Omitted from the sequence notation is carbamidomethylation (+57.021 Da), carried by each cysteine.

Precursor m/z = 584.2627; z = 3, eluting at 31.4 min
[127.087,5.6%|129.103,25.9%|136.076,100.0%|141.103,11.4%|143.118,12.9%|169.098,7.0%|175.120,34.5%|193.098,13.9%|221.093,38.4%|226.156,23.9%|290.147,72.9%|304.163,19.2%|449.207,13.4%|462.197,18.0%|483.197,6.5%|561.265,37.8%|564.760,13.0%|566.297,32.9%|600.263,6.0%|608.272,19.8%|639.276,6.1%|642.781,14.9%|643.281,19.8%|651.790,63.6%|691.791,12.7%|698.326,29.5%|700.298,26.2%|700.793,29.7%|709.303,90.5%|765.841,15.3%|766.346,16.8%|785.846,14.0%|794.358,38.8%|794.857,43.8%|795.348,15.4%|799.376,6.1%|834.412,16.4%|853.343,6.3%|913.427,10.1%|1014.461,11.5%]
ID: YGIDSSNTNTHGAEER
Probability correct: 0.99
PTMs: none
Formula: C70H107N23O30
Calculated monoisotopic mass: 1749.7554 Da
Error: +6.2 ppm
Backbone bonds with an ion: 13 of 15
Organism: Homo sapiens
Order not shown by the fragments: G12-E14
Identified fragments:
  175.120 y1
  304.163 y2
  561.265 y5
  698.326 y6
  799.376 y7
  913.427 y8
  1014.461 y9
  564.760 y10^2
  608.272 y11^2
  651.790 y12^2
  709.303 y13^2
  765.841 y14^2
  794.358 y15^2
  221.093 b2
  449.207 b4
  642.781 y12-18^2
  643.281 y12-17^2
  700.298 y13-18^2
  700.793 y13-17^2
  785.846 y15-17^2
  193.098 a2
  136.076 Y immonium
  766.346 y14^2 isotope
  794.857 y15^2 isotope

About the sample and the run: The analysed material came from Homo sapiens. Peptide fragmentation: HCD.